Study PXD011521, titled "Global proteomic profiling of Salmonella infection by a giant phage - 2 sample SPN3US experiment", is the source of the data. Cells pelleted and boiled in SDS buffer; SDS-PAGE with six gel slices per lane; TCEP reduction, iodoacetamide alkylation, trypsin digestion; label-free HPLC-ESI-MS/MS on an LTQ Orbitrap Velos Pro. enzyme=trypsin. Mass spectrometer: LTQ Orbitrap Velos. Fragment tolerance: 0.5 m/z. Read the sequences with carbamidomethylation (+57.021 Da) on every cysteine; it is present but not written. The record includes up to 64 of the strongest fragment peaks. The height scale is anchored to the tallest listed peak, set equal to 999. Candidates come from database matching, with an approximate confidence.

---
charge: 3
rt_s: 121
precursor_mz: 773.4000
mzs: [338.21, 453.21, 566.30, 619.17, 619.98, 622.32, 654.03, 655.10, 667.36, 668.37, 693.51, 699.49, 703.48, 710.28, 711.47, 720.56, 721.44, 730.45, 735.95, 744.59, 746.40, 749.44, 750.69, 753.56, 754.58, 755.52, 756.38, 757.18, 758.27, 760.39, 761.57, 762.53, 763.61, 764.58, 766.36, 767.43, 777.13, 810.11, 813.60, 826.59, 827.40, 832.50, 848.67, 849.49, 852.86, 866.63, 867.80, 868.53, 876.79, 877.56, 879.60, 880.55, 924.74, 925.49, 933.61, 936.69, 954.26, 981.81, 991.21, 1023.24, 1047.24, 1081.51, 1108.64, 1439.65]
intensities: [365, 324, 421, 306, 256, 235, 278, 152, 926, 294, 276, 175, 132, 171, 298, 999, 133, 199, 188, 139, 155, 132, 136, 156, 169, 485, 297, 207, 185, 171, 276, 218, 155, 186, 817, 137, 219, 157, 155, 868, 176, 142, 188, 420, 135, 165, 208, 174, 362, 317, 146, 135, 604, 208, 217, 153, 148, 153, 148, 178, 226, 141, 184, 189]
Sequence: [+42.0106]-ALNYLIHQLESDIVTIDYR (more likely than not, 70%)
Observed mass: 2317.178 Da
Explained peaks: 338.21 [y2] | 453.21 [y3] | 566.30 [y4] | 619.17 [b10²⁺] | 667.36 [y5] | 668.37 [y5 13C] | 711.47 [b12-H2O²⁺] | 720.56 [b12²⁺] | 730.45 [b6] | 735.95 [y18³⁺] | 766.36 [y6] | 767.43 [y6 13C] | 777.13 [b13²⁺] | 826.59 [b14²⁺] | 849.49 [b7-H2O] | 876.79 [b15²⁺] | 879.60 [y7] | 924.74 [b16-H2O²⁺] | 933.61 [b16²⁺] | 991.21 [b17²⁺] | 1081.51 [y9] | 1108.64 [b9] | 1439.65 [b12]